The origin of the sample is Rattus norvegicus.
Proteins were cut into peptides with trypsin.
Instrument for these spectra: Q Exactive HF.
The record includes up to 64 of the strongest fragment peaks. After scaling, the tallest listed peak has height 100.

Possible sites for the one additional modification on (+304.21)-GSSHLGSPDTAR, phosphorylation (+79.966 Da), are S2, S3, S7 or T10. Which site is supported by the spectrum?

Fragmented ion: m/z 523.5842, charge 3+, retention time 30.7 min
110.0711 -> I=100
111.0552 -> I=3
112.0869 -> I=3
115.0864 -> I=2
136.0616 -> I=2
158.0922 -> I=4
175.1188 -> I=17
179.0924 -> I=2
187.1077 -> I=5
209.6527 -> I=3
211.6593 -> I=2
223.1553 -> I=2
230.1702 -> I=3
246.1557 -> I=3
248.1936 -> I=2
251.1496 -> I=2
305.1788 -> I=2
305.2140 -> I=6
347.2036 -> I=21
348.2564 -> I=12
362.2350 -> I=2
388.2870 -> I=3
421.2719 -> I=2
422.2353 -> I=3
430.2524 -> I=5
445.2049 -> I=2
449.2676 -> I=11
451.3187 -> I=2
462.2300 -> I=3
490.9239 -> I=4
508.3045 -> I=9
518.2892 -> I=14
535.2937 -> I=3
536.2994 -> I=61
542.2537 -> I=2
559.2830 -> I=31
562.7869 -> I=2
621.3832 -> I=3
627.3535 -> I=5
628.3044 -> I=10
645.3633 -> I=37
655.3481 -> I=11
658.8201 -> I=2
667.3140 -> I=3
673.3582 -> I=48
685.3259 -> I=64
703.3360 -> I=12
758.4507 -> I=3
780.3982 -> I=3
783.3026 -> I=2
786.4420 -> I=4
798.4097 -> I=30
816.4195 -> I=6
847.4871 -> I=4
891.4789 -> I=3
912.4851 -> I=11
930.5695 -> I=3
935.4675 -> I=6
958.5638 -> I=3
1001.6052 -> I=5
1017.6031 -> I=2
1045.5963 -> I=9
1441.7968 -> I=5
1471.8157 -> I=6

Fits S7, not T10: y3 at 347.2036, y4 at 462.2300 and y5 at 559.2830. For b3 at 536.2994, b4 at 673.3582 and b5 at 786.4420, S7 gives a match and placement on S3 gives none. The site that agrees with b2 at 449.2676, b3 at 536.2994 and b4 at 673.3582 is S7 and not S2. (+304.21)-GSSHLGS(+79.97)PDTAR, modified at S7.

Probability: 0.99
Fragment matches:
175.1188,y1
246.1557,y2
347.2036,y3
462.2300,y4
559.2830,y5
783.3026,y7
362.2350,b1
449.2676,b2
536.2994,b3
673.3582,b4
786.4420,b5
422.2353,b6++
158.0922,y1-NH3
445.2049,y4-NH3
542.2537,y5-NH3
628.3044,y6-H3PO4
685.3259,y7-H3PO4
798.4097,y8-H3PO4
935.4675,y9-H3PO4
518.2892,b3-H2O
655.3481,b4-H2O
912.4851,b7-H3PO4
562.7869,b9-H3PO4++
421.2719,a2
508.3045,a3
645.3633,a4
758.4507,a5
490.9239,p-H3PO4+++
223.1553,int. HL-CO
251.1496,int. HL
110.0711,Imm-H
112.0869,Imm-R-NH3
305.2140,tag ion